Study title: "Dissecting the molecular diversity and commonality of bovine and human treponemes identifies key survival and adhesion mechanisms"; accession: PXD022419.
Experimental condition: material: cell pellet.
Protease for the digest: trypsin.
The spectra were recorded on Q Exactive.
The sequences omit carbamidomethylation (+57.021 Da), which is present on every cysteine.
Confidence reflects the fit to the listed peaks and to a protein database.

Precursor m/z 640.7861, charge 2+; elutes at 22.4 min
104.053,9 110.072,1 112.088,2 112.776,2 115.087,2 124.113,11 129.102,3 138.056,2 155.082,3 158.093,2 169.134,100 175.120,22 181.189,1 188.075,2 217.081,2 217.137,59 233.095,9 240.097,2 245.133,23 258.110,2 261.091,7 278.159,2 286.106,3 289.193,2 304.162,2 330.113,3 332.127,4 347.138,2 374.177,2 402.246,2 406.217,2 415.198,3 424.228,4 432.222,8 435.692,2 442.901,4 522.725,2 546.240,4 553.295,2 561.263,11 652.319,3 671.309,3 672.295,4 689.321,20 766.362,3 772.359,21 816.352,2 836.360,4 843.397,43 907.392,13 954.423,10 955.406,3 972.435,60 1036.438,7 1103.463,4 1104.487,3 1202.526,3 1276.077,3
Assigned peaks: 104.05 = immonium M; 112.09 = immonium R-NH3; 158.09 = y1-NH3; 175.12 = y1; 217.14 = a2; 245.13 = b2; 304.16 = y2; 332.13 = int. MEA; 347.14 = int. AM[+15.9949]Q; 374.18 = b3; 415.20 = y3-NH3; 432.22 = y3; 561.26 = y4; 671.31 = y5-H2O; 672.30 = y5-NH3; 689.32 = y5; 772.36 = y6-CH4SO; 836.36 = y6; 843.40 = y7-CH4SO; 907.39 = y7; 972.44 = y8-CH4SO; 1036.44 = y8
Putative peptide: LMEAM[+15.9949]QEQER (prob. 99%)
Modifications: oxidation on M5 | Monoisotopic mass: 1279.5537 Da | Backbone bonds with an ion: 8 of 9 | Protein match: HAMP domain protein (TPHV1_160058, A0A0B7GUN7) | Location: 365-374 | Observed mass: 1279.558 Da | Order not fixed by the main ion series: L1-M2